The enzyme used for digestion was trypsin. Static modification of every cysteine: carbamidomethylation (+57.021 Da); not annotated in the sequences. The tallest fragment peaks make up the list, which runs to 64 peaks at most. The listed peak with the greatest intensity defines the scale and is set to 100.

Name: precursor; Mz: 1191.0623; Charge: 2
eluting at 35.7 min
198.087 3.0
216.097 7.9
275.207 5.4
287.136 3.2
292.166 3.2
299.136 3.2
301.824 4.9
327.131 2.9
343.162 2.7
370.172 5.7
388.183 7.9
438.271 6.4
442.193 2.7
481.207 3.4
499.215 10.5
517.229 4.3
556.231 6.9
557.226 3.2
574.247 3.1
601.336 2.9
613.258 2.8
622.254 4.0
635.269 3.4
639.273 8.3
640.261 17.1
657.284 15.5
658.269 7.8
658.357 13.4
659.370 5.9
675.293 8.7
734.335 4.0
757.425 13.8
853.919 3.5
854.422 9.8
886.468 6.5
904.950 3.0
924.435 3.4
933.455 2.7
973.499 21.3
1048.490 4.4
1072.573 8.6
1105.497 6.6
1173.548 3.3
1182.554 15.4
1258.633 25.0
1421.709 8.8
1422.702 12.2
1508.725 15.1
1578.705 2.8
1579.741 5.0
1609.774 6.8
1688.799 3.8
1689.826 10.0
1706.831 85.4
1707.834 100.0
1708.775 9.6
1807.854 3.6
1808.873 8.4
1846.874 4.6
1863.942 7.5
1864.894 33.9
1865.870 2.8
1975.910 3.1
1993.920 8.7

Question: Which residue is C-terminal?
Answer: Residue: lysine (K).

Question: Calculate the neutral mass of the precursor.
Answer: 2380.110 Da, i.e. (m/z − 1.00728) × 2.

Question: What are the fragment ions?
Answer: 275.207 [y2 +KK]; 438.271 [y3 +Y]; 601.336 [y4 +Y]; 658.357 [y5 +G]; 757.425 [y6 +V]; 886.468 [y7 +E]; 973.499 [y8 +S]; 1072.573 [y9 +V]; 1258.633 [y11 +GE]; 1421.709 [y12 +Y]; 1508.725 [y13 +S]; 1609.774 [y14 +T]; 1706.831 [y15 +P]; 853.919 [y15++]; 1864.894 [y17 +GT]; 287.136 [b3 +ATN]; 388.183 [b4 +T]; 517.229 [b5 +E]; 574.247 [b6 +G]; 675.293 [b7 +T]; 1846.874 [y17-H2O]; 924.435 [y17-NH3++]; 370.172 [b4-H2O]; 499.215 [b5-H2O]; 556.231 [b6-H2O]; 557.226 [b6-NH3]; 657.284 [b7-H2O]; 658.269 [b7-NH3]; 1182.554 [p-NH3++]; 198.087 [TN-H2O internal]; 216.097 [TN internal]; 292.166 [YK internal]; 635.269 [PTSYGE internal]; 1422.702 [y12 iso1]; 1707.834 [y15 iso1]

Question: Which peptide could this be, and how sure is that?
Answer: ATNTEGTPTSYGEVSEVGYYKK (high)